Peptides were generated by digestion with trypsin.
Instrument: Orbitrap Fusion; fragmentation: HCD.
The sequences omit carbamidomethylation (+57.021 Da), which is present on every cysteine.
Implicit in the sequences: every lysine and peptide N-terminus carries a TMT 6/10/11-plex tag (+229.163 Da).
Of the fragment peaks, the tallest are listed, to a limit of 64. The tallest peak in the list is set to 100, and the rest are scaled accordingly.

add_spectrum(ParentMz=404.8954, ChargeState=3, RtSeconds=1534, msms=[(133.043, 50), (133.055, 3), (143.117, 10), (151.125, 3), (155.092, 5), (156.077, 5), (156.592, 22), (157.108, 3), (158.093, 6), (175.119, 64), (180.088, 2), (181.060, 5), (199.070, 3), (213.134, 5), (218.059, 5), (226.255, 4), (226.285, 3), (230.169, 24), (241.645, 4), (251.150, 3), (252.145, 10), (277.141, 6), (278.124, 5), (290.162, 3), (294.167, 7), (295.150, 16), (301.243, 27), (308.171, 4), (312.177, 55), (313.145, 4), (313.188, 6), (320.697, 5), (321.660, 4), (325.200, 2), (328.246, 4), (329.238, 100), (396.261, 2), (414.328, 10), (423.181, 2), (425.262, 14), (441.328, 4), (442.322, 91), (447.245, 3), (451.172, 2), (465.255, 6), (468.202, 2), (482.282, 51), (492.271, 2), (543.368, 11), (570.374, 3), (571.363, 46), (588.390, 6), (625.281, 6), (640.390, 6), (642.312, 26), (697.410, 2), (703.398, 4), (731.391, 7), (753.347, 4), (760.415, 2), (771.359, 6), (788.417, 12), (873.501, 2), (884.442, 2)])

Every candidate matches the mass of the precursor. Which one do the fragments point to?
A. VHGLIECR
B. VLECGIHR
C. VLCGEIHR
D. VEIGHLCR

Final answer: B, VLECGIHR. Matched fragment ions of the b and y series: 3 for A, 16 for B, 10 for C and 6 for D.

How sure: very strong, 99%
Interpreted peaks:
| m/z | ion |
|---|---|
| 329.238 | b(1) |
| 442.322 | b(2) |
| 175.119 | y(1) |
| 312.177 | y(2) |
| 482.282 | y(4) |
| 133.043 | imm(C(cam)) |
| 571.363 | b(3) |
| 301.243 | a(1) |
| 642.312 | y(5) |
| 230.169 | intact tag |
| 156.592 | y(2)++ |
| 295.150 | y(2)-NH3 |
| 425.262 | y(3) |
| 788.417 | b(5) |
| 543.368 | a(3) |
| 414.328 | a(2) |
| 731.391 | b(4) |
| 294.167 | y(2)-H2O |
| 625.281 | y(5)-NH3 |
| 158.093 | y(1)-NH3 |
| 771.359 | y(6) |
| 465.255 | y(4)-NH3 |
| 218.059 | internal-CG |
| 213.134 | y(3)++ |
| 321.660 | y(5)++ |
| 703.398 | a(4) |
| 313.145 | y(5)-NH3++ |
| 753.347 | y(6)-H2O |
| 308.171 | internal-GIH |
| 241.645 | y(4)++ |
| 251.150 | internal-IH |
| 157.108 | y(1)-H2O |
| 884.442 | y(7) |
| 468.202 | internal-CGIH |
| 760.415 | a(5) |